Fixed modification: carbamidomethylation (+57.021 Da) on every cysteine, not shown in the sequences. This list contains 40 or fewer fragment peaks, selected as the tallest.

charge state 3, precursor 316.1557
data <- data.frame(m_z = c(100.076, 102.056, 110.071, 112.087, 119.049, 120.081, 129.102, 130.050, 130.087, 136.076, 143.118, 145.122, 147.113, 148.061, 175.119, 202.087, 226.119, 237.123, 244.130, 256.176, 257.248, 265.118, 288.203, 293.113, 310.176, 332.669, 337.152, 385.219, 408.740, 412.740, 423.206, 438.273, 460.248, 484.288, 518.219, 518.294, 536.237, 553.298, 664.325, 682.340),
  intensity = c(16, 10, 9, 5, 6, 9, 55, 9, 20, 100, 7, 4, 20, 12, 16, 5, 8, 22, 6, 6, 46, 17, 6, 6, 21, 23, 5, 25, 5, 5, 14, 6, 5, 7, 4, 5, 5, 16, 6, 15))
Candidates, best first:
1. TYEDKYK, 0.99
PTMs: none
Precursor error: +1.0 ppm
Matched intensity: 62%
Species: Burkholderia thailandensis
Observed mass: 945.445 Da
Annotated peaks:
102.056  Imm-E
129.102  y1-H2O
130.087  y1-NH3
136.076  Imm-Y
147.113  y1
237.123  a2
244.130  DK internal
265.118  b2
293.113  YE internal
310.176  y2
332.669  y5-H2O++
423.206  y6++
438.273  y3
536.237  YEDK internal
553.298  y4
664.325  y5-H2O
682.340  y5

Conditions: Species in the dataset: Homo sapiens and Burkholderia thailandensis. Recorded for this sample: extract: total lysate (input); fraction: gel band 10. The proteins were cleaved with trypsin. Acquisition was done on Q Exactive.